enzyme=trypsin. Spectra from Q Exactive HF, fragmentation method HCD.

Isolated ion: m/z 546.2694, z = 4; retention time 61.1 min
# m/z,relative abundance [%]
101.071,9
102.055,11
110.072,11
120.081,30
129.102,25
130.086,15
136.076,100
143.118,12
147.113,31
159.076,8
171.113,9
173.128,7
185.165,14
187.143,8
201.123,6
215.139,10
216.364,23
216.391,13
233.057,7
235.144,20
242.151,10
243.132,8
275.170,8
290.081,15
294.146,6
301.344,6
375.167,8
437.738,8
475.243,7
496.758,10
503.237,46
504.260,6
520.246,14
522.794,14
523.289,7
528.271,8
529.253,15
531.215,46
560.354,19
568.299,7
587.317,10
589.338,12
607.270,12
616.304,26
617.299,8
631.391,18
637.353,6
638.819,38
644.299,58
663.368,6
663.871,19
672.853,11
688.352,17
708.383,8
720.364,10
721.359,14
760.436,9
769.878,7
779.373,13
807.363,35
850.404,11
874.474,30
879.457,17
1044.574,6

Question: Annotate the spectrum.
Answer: 147.11: y_1; 560.35: y_5; 631.39: y_6; 760.44: y_7; 874.47: y_8; 437.74: y_8^2; 1044.57: y_10; 522.79: y_10^2; 587.32: y_11^2; 638.82: y_12^2; 688.35: y_13^2; 769.88: y_14^2; 531.22: b_5; 644.30: b_6; 807.36: b_7; 129.10: y_1-H2O; 130.09: y_1-NH3; 616.30: a_6; 779.37: a_7; 143.12: internal-GI-CO; 171.11: internal-GI; 173.13: internal-IS-CO; 201.12: internal-IS; 233.06: internal-CE; 242.15: internal-AGI; 290.08: internal-CEG; 102.06: Imm-E; 136.08: Imm-Y

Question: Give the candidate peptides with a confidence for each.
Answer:
1. RDDSGIYVCEGINEAGISRK - very high

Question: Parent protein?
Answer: Vascular cell adhesion protein 1 (Vcam1, P29533), residues 571 to 590.

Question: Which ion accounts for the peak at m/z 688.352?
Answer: That peak, m/z 688.352, is y_13^2: the last 13 residues (VCEGINEAGISRK), charge 2+.

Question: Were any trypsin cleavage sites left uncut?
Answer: 2 missed: after R1 and R19.

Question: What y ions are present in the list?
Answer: y1, y5, y6, y7, y8, y10, y11, y12, y13 and y14.